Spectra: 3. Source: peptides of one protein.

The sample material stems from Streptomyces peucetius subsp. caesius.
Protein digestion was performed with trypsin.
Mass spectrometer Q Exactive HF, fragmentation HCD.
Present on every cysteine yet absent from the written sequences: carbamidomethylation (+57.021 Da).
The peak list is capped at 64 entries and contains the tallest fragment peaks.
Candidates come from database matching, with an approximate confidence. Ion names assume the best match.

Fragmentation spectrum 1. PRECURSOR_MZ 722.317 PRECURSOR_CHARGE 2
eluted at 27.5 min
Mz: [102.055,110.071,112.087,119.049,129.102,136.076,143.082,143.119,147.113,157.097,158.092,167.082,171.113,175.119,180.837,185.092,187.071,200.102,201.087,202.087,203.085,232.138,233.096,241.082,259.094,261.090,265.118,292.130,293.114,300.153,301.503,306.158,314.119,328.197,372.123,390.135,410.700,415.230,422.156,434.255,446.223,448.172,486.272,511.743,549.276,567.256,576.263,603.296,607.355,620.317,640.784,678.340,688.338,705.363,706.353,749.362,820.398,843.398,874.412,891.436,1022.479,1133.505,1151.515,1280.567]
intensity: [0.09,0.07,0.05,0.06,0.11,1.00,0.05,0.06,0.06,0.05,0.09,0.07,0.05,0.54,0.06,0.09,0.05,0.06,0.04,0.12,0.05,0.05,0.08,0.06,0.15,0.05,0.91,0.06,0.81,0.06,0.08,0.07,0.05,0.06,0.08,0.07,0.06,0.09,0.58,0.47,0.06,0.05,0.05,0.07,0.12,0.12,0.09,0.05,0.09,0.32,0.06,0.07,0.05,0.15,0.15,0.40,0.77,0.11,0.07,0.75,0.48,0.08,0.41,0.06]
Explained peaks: 175.12 (y1); 306.16 (y2); 434.26 (y3); 549.28 (y4); 620.32 (y5); 749.36 (y6); 820.40 (y7); 410.70 (y7++); 891.44 (y8); 446.22 (y8++); 1022.48 (y9); 511.74 (y9++); 1151.52 (y10); 576.26 (y10++); 1280.57 (y11); 640.78 (y11++); 293.11 (b2); 422.16 (b3); 158.09 (y1-NH3); 603.30 (y5-NH3); 874.41 (y8-NH3); 1133.51 (y10-H2O); 567.26 (y10-H2O++); 265.12 (a2); 143.08 (internal AA); 187.07 (internal AD); 201.09 (internal AE); 203.09 (internal MA); 233.10 (internal EM-CO); 241.08 (internal EE-H2O); 259.09 (internal EE); 261.09 (internal EM); 372.12 (internal EEM-H2O); 390.14 (internal EEM); 102.06 (imm. E); 112.09 (imm. R-NH3); 136.08 (imm. Y)
Top candidate: YEEMAAEADKMR
Reliability: 0.99

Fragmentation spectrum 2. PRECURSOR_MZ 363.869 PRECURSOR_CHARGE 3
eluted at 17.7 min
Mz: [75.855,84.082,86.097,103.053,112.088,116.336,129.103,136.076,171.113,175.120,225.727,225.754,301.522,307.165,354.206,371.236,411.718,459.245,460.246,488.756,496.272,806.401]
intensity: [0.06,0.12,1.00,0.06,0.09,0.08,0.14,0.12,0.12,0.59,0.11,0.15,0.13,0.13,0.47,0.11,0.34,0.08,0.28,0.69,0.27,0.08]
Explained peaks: 175.12 (y1); 354.21 (y6++); 411.72 (y7++); 460.25 (y8++); 307.17 (y8+++); 488.76 (y9++); 171.11 (b2); 86.10 (imm. L/I); 112.09 (imm. R-NH3)
Top candidate: LGPDAARPHR
Reliability: 0.99

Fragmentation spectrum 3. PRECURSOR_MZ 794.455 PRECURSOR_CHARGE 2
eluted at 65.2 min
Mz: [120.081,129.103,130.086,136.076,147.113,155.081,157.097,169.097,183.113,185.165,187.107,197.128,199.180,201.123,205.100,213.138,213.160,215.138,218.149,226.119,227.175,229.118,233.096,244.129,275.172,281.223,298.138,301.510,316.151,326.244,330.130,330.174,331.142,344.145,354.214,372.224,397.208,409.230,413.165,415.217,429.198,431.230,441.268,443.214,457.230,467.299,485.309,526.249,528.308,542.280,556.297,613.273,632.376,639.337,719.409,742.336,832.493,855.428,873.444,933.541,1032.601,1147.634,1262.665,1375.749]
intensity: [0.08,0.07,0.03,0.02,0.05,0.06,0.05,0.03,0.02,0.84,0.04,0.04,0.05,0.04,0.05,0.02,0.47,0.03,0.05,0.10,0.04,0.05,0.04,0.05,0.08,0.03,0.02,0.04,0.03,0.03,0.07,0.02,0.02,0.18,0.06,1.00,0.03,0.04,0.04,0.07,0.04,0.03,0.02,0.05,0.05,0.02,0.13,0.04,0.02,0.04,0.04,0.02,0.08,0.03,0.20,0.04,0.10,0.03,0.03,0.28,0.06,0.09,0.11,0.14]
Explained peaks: 147.11 (y1); 218.15 (y2); 275.17 (y3); 372.22 (y4); 485.31 (y5); 632.38 (y6); 719.41 (y7); 832.49 (y8); 933.54 (y9); 1032.60 (y10); 1147.63 (y11); 1262.67 (y12); 1375.75 (y13); 213.16 (b2); 326.24 (b3); 441.27 (b4); 556.30 (b5); 129.10 (y1-H2O); 130.09 (y1-NH3); 201.12 (y2-NH3); 354.21 (y4-H2O); 185.17 (a2); 155.08 (internal PG); 197.13 (internal TL-H2O); 199.18 (internal IL-CO); 215.14 (internal TL); 226.12 (internal PGA); 227.18 (internal IL); 229.12 (internal LD); 298.14 (internal DVT-H2O); 316.15 (internal DVT); 330.13 (internal DDV); 344.15 (internal LDD); 443.21 (internal LDDV); 457.23 (internal ILDD); 120.08 (imm. F)
Top candidate: VILDDVTLSFLPGAK
Reliability: 0.99

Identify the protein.
Energy-dependent translational throttle protein EttA (ettA, A0ABY6I5B5).

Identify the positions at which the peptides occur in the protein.
VILDDVTLSFLPGAK (19-33), YEEMAAEADKMR (291-302), LGPDAARPHR (536-545).

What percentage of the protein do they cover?
Covered: 37 of 554 residues = 7%.